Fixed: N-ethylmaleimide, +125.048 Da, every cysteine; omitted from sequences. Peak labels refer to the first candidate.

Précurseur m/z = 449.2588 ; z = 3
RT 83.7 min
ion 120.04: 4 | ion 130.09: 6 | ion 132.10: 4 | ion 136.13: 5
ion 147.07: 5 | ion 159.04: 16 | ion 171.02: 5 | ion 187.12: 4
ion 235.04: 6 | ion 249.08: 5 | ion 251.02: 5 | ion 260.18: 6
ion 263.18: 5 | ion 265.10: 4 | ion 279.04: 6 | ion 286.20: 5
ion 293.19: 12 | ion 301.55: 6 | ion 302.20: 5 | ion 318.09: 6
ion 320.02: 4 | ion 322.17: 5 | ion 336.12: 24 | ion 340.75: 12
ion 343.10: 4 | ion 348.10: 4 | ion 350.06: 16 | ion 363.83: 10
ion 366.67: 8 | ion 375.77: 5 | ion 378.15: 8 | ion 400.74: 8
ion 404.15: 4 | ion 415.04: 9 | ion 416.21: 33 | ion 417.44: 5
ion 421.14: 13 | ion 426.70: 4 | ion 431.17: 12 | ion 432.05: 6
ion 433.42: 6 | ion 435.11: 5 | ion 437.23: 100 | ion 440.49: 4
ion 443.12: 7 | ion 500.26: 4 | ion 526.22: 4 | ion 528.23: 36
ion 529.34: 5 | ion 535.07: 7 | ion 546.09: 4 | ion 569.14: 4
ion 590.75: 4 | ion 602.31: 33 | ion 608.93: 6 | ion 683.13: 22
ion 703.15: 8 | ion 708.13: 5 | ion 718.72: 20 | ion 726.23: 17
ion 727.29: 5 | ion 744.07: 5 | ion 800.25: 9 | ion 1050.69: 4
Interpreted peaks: 147.07 y1 | 260.18 y2 | 416.21 y4 | 602.31 y5 | 301.55 y5++ | 608.93 y10++ | 322.17 b5++ | 528.23 b4-H2O | 363.83 b6-H2O++ | 249.08 a2 | 120.04 Imm-F | 159.04 Imm-W | 529.34 b4-H2O 13C
Peptide call: EFRLPTWGVIK
Conf.: 0.99
PTMs: none | Molecular formula: C65H100N16O15 | Theoretical neutral mass: 1344.7554 Da | Error: -0.6 ppm | Intensity explained: 27% | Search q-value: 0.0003 | Neutral mass: 1344.755 Da

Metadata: The peptides come from proteins digested with trypsin. Mass spectrometer: Orbitrap Fusion Lumos. Fragmentation method: HCD. Low-resolution MS/MS; allow 0.5 m/z on fragment masses.